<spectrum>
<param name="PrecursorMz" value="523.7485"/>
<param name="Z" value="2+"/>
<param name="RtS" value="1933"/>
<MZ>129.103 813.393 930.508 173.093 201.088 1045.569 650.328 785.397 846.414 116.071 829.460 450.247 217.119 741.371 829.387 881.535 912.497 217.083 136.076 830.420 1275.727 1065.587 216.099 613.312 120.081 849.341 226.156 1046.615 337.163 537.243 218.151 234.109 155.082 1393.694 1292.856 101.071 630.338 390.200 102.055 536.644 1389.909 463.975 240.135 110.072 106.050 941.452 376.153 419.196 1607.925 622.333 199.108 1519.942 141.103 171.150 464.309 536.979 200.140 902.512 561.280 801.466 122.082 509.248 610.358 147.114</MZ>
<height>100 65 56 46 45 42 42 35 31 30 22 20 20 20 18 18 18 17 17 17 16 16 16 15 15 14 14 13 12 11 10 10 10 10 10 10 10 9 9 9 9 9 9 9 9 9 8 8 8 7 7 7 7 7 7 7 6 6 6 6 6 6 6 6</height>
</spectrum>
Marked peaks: 106.050 y1 | 234.109 y2 | 846.414 y7 | 201.088 b2 | 537.243 b5 | 650.328 b6 | 813.393 b7 | 941.452 b8 | 216.099 y2-H2O | 217.083 y2-NH3 | 829.387 y7-NH3 | 173.093 a2 | 509.248 a5 | 622.333 a6 | 785.397 a7 | 337.163 internal AQH | 450.247 internal AQHL | 101.071 imm. Q | 102.055 imm. E | 110.072 imm. H | 136.076 imm. Y
Assignment: AEAQHLYQS
Confidence: very strong
Mods: none; Elemental formula: C45H67N13O16; Mass error: -0.4 ppm; Matched intensity: 41%; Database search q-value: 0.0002; Stretches of unproven order: A1-E2, A3-H5

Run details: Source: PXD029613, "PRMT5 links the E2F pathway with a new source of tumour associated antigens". Sample origin: Homo sapiens. Recorded for this sample: strain: HCT116; material: colon cancer cells. No digest: the peptides were measured without adding a protease. Measured on Orbitrap Fusion Lumos.